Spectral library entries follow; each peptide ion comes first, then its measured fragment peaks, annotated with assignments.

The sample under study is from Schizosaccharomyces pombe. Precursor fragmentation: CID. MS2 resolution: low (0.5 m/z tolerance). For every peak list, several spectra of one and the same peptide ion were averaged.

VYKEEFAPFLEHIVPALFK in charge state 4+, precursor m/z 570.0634
235.1	1	?
292.2	1	?
326.2	2	?
384.8	2	?
398.7	1	?
411.5	3	?
418.9	1	?
420.4	10	?
421.6	1	?
425.4	2	?
434.4	7	b7^2+
459.2	1	?
463.4	1	?
471.2	54	y12^3+
494.9	5	y13^3+
534.5	2	?
551.8	5	?
575.4	2	?
584.0	2	y10^2+
605.3	3	?
624.4	2	?
657.7	5	y11^2+
672.7	18	y17^3+
674.5	2	?
697.3	1	?
706.1	100	y12^2+
707.0	9	?
720.4	2	?
727.1	21	y18^3+
741.7	4	y13^2+
768.4	3	a6
769.3	1	?
796.4	2	?
797.5	1	?
802.7	3	b13^2+
815.1	1	?
867.3	12	b7
868.5	4	?
944.1	1	?
Confidence in the match: 99%